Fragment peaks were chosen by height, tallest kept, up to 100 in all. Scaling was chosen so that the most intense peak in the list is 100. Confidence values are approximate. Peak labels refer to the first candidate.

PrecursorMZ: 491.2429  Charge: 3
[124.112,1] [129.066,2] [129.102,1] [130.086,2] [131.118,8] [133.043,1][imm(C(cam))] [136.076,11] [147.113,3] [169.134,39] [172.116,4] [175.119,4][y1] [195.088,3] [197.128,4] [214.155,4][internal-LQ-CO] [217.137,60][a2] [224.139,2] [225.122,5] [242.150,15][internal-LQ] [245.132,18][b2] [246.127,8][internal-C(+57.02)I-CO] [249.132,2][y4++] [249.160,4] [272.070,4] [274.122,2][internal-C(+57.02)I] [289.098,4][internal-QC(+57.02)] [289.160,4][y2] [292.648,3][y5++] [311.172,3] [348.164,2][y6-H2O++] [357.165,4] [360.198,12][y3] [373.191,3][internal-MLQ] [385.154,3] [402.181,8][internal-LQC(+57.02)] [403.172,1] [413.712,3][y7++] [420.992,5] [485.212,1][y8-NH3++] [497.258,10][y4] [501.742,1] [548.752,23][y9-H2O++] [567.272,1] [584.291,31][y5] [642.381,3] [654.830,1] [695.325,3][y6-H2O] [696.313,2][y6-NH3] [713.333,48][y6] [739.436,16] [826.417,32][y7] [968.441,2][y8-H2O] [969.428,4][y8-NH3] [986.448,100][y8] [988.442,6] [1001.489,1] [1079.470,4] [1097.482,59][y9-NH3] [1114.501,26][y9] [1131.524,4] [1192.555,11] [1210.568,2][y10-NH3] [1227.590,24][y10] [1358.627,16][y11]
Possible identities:
- IMLQC(+57.02)IESHANR | very strong
Formula: C60H102N20O19S2
Cleavages seen: 11 of 11
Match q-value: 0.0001
Observed mass: 1470.707 Da

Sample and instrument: The study covers Spodoptera frugiperda and Trichoplusia ni. Sample details: strain: High Five; material: cells; extract: tryptic peptides, high pH reversed-phase prefractionated; method: MaxQuant Andromeda peak list, HCD FTMS. The enzyme used for digestion was trypsin. The peak lists were processed by MaxQuant, which moves fragments of known charge to their 1+ m/z.